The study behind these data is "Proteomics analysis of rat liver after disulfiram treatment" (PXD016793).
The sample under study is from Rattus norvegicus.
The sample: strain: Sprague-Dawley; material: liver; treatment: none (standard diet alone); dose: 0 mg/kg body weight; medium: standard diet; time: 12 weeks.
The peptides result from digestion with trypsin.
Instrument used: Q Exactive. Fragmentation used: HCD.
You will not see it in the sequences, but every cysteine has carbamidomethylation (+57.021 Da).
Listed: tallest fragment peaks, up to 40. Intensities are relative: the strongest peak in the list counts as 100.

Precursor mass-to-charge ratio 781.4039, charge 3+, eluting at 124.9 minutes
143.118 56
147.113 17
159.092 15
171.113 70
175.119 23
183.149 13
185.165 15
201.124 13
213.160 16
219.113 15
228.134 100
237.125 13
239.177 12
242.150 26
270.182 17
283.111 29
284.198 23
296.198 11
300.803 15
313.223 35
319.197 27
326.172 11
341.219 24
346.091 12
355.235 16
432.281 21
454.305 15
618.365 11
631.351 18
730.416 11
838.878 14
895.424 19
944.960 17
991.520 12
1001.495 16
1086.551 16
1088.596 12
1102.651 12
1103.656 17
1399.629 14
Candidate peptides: {"VAGLLVLNYS(+27.99)HDYNHWLATK": "80%", "anything else": "20%"}
Interpreted peaks: 143.118 is a2, 147.113 is y1, 159.092 is imm W, 171.113 is b2, 185.165 is int. LV-CO, 213.160 is int. LV, 228.134 is b3, 242.150 is int. AGL, 284.198 is int. GLL, 313.223 is a4, 319.197 is y3, 341.219 is b4, 355.235 is int. AGLL, 432.281 is y4, 454.305 is b5, 618.365 is y5, 838.878 is y13++, 895.424 is y14++, 944.960 is y15++, 1001.495 is y16++, 1086.551 is y18++, 1399.629 is y11